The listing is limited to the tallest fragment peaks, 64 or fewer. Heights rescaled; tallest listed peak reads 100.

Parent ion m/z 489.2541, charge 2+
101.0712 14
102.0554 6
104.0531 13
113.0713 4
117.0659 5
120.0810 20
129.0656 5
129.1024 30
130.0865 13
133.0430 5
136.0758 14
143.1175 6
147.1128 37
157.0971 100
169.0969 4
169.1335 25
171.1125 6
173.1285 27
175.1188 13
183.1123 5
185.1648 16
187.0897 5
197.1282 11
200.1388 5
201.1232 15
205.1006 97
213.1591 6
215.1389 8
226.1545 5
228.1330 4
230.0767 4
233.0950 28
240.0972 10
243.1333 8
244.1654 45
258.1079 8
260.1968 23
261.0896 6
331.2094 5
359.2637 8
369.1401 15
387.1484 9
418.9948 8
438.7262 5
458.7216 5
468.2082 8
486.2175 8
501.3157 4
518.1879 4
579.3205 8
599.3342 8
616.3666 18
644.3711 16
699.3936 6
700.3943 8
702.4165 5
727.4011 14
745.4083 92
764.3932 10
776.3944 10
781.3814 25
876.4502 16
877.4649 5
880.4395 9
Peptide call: TMEQEVLK
Estimated confidence: very high, 99%
Mods: none
Elemental formula: C41H72N10O15S
Mass error: +3.8 ppm
Matched intensity: 46%
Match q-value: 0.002
Neutral mass: 976.494 Da
Ion assignments: 101.07 (Imm-Q); 102.06 (Imm-E); 104.05 (Imm-M); 129.10 (y1-H2O); 130.09 (y1-NH3); 147.11 (y1); 205.10 (a2); 233.10 (b2); 260.20 (y2); 359.26 (y3); 369.14 (internal EQE-H2O); 387.15 (internal EQE); 438.73 (y7²⁺); 486.22 (internal EQEV); 518.19 (internal MEQE); 599.33 (y5-NH3); 616.37 (y5); 727.40 (y6-H2O); 745.41 (y6); 876.45 (y7)

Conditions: The material is from Marchantia polymorpha. Sample conditions: run type: fraction series; material: thallus with rhizoids; pooled conditions: Tak-1, Tak-2, Mpfer-1, Mpmri-1; extract: strong cation exchange fractionation; fraction: SCX fraction 5. Cleavage enzyme: trypsin. Which instrument and fragmentation? Q Exactive Plus and HCD.